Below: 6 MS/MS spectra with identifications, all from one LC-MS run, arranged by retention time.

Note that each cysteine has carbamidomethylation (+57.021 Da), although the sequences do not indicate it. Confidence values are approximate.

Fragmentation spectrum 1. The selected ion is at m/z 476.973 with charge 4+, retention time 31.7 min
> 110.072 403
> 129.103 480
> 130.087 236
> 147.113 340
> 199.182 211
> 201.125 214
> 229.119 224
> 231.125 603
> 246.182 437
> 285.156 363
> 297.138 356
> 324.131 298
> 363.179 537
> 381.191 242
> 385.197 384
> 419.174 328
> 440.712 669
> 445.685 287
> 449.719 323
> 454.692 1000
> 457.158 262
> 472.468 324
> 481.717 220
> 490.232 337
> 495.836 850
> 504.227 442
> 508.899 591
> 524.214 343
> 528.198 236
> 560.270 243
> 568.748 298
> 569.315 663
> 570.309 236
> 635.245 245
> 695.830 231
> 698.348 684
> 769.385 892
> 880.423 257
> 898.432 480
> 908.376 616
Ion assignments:
ion	m/z
b(8)++	454.692
y(7)+	769.385
y(6)+	698.348
y(8)-H2O++	440.712
b(8)+	908.376
y(14)+++	508.899
b(3)-H2O+	363.179
y(8)+	898.432
y(1)-H2O+	129.103
b(9)++	504.227
y(2)+	246.182
imm H	110.072
y(7)++	385.197
y(5)++	285.156
b(5)++	297.138
y(1)+	147.113
b(7)++	419.174
precursor-H2O++++	472.468
y(8)++	449.719
EGH internal	324.131
b(10)++	568.748
b(8)-H2O++	445.685
PDED internal	457.158
y(8)-H2O+	880.423
b(3)+	381.191
PDEDA internal	528.198
y(1)-NH3+	130.087
VE internal	229.119
VE-CO internal	201.125
Putative peptide: N(+0.98)KHPDEDAVEAEGHEVK, 0.99

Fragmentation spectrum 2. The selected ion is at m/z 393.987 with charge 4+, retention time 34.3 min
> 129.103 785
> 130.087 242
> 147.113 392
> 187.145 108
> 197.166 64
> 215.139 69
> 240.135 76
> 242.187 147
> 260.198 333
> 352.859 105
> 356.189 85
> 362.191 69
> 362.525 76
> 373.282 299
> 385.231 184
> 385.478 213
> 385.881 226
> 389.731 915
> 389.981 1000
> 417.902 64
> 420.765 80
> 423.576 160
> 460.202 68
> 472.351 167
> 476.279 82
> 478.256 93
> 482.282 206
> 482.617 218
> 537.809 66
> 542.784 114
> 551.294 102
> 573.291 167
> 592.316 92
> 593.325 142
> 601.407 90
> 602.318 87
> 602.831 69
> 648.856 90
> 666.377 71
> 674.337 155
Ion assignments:
ion	m/z
precursor-NH3++++ isotope	389.981
precursor-NH3++++	389.731
y(1)-H2O+	129.103
y(1)+	147.113
y(2)+	260.198
y(3)+	373.282
y(1)-NH3+	130.087
y(12)+++ isotope	482.617
y(12)+++	482.282
y(4)+	472.351
b(2)+	242.187
y(10)-H2O++	593.325
b(9)-NH3++	542.784
y(3)++	187.145
b(9)++	551.294
b(8)-NH3++	478.256
b(10)-NH3++	592.316
b(11)-NH3++	648.856
b(12)+++	476.279
y(7)-H2O++	420.765
y(11)++	666.377
y(9)++	537.809
Putative peptide: KLKESEEKEVLLK, 0.99

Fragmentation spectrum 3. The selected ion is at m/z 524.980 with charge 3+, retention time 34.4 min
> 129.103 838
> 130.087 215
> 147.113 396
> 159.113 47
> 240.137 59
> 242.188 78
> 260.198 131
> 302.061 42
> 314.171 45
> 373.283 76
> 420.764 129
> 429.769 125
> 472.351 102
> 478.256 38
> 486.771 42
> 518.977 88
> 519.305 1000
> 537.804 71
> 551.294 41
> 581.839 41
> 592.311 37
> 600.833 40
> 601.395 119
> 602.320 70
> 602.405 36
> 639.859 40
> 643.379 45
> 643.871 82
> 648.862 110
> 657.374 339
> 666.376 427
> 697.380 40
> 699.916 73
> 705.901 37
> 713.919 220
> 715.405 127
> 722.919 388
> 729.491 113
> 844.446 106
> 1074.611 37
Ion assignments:
ion	m/z
precursor-NH3+++	519.305
y(1)-H2O+	129.103
y(11)++	666.376
y(1)+	147.113
y(12)++	722.919
b(11)++	657.374
b(12)++	713.919
y(1)-NH3+	130.087
y(2)+	260.198
y(7)-H2O++	420.764
b(6)+	715.405
y(7)++	429.769
y(5)+	601.395
y(6)+	729.491
b(11)-NH3++	648.862
b(7)+	844.446
y(4)+	472.351
precursor-H2O+++	518.977
b(2)+	242.188
y(3)+	373.283
y(9)++	537.804
b(8)++	486.771
b(9)++	551.294
b(10)++	600.833
b(8)-NH3++	478.256
b(10)-NH3++	592.311
y(9)+	1074.611
Putative peptide: KLKESEEKEVLLK, 0.99

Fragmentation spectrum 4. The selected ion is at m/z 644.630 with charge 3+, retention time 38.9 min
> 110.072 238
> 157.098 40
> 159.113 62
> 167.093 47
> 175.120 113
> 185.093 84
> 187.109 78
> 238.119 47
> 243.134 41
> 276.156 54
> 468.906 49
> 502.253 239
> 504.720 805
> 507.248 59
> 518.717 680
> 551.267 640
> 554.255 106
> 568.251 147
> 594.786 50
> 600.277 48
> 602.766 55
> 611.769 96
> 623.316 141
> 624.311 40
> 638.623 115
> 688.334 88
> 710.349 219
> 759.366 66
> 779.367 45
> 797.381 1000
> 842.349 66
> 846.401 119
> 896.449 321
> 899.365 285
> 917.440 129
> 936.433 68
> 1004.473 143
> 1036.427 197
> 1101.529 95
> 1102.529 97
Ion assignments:
ion	m/z
y(7)+	797.381
b(9)++	518.717
y(8)+	896.449
b(8)+	899.365
imm H	110.072
y(6)+	710.349
b(9)+	1036.427
b(10)++	568.251
y(5)+	623.316
precursor-H2O+++	638.623
y(1)+	175.120
b(11)++	611.769
VS internal	187.109
b(7)+	842.349
VS-CO internal	159.113
y(14)+++	507.248
b(11)-H2O++	602.766
y(7)-H2O+	779.367
Putative peptide: (-17.03)-QWDDRGTGHVSSGYVER, 0.90

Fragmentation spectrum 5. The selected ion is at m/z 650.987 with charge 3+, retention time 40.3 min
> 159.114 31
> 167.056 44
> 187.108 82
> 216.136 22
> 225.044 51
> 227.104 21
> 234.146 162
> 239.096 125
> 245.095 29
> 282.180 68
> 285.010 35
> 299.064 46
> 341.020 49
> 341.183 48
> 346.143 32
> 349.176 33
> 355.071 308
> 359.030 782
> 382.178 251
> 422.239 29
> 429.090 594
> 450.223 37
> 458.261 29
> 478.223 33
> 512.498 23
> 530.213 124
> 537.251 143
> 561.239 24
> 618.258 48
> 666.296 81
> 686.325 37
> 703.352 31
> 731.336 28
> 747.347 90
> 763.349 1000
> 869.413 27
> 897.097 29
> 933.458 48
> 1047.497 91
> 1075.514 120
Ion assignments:
ion	m/z
y(7)+	763.349
y(7)++	382.178
y(2)+	234.146
y(5)+	537.251
PESTD internal	530.213
b(11)+	1075.514
y(10)+	1047.497
y(14)++	747.347
b(2)+	187.108
y(6)+	666.296
b(3)-H2O+	282.180
y(9)+	933.458
PM(+15.99)TTNG internal	618.258
y(4)+	450.223
y(3)+	349.176
PM(+15.99)T internal	346.143
a(2)+	159.114
b(5)+	458.261
PM(+15.99) internal	245.095
PM(+15.99)TTN internal	561.239
y(2)-H2O+	216.136
PE internal	227.104
Putative peptide: VSLSAPM(+15.99)TTNGLPESTDSK, 0.99

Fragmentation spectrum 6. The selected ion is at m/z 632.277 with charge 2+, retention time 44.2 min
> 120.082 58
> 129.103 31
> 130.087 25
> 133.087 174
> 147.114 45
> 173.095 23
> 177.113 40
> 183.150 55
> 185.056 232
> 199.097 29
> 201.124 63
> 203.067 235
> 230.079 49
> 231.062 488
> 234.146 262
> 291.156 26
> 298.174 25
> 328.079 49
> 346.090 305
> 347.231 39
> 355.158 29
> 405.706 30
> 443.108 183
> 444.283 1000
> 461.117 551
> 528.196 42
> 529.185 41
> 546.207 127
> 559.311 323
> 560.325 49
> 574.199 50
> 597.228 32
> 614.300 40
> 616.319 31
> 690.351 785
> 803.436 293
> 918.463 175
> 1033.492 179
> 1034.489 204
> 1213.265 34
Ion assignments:
ion	m/z
y(4)+	444.283
y(6)+	690.351
b(4)+	461.117
b(2)+	231.062
y(5)+	559.311
b(3)+	346.090
y(7)+	803.436
y(2)+	234.146
a(2)+	203.067
y(9)+ isotope	1034.489
b(4)-H2O+	443.108
y(9)+	1033.492
y(8)+	918.463
a(5)+	546.207
IS internal	201.124
b(5)+	574.199
b(3)-H2O+	328.079
y(1)+	147.114
y(3)+	347.231
y(1)-H2O+	129.103
y(1)-NH3+	130.087
Putative peptide: N(+0.98)DDDIMDPISK, 0.99

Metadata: The sample originates from Homo sapiens. Digest: trypsin. Fragmentation by HCD.